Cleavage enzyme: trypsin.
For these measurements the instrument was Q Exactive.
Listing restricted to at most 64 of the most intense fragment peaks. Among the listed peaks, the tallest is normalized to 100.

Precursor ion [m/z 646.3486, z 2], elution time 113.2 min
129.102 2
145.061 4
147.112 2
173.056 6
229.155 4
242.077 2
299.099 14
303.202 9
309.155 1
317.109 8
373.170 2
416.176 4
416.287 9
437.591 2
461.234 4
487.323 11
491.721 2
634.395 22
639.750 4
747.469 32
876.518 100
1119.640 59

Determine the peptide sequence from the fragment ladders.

Charge 2+ and m/z 646.3486 put the neutral mass of the precursor at 1290.683 Da.

y fragments, read from the C-terminus, starting with one water and one proton (19.018):
y1 147.112: +128.094 = K
y(n) 303.202: +156.090 = a gap that could be R, or G + V
y(n) 416.287: +113.085 = L/I
y(n) 487.323: +71.036 = A
y(n) 634.395: +147.072 = F
y(n) 747.469: +113.074 = L/I
y(n) 876.518: +129.049 = E
y(n) 1119.640: +243.122 = a gap that could be D + K, or R + S
The whole peptide (MH+) lies 172.05 above the last y ion, matching a gap that could be D + G

b fragments, read from the N-terminus, starting with one proton (1.007):
b(n) 173.056: +172.049 = a gap that could be D + G
b(n) 317.109: +144.053 = a gap that could be G + S
b(n) 416.176: +99.067 = V

That gives (172.049 Da)(144.053 Da)VELFAL(156.090 Da)K; these steps do not settle the rest. Read L as L or I.

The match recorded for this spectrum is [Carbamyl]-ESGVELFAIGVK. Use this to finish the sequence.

[Carbamyl]-E weighs 172.048, for the gap of 172.049.
SG weighs 144.053, for the gap of 144.053.
GV weighs 156.090, for the gap of 156.090.
The peptide's calculated mass is 1290.682 Da.

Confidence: 90%
Annotated peaks: 147.11 = y1 | 303.20 = y3 | 416.29 = y4 | 487.32 = y5 | 634.40 = y6 | 747.47 = y7 | 876.52 = y8 | 1119.64 = y11 | 173.06 = b1 | 317.11 = b3 | 416.18 = b4 | 129.10 = y1-H2O | 229.16 = y2-NH3 | 242.08 = b2-H2O | 299.10 = b3-H2O | 145.06 = a1 | 373.17 = int SGVE